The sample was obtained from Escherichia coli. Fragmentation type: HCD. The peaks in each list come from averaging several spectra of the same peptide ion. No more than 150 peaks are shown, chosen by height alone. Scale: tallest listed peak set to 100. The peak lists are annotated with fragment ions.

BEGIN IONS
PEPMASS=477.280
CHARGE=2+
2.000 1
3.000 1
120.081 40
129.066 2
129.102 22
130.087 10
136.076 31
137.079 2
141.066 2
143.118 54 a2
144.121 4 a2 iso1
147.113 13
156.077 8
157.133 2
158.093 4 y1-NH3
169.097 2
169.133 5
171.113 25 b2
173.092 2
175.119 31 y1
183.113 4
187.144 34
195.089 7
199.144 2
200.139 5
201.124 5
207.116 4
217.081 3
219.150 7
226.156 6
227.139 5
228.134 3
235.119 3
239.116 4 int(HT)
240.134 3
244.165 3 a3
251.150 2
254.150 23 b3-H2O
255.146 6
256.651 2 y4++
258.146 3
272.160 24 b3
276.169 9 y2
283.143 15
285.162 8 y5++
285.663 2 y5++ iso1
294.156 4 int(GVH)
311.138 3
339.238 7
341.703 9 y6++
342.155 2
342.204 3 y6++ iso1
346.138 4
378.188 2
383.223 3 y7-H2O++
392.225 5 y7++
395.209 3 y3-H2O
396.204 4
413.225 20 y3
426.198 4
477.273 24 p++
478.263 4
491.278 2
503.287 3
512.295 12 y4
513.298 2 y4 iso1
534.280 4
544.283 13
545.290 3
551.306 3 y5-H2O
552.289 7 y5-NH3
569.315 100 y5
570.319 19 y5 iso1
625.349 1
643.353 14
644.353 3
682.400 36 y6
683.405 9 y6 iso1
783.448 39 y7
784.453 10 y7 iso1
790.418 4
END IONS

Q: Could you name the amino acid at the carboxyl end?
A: It is arginine (R).

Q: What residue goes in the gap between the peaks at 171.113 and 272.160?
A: Subtraction gives 101.047, which matches the residue mass of threonine (T) (101.048).

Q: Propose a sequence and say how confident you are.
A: GLTLGVHTR
Reliability: confident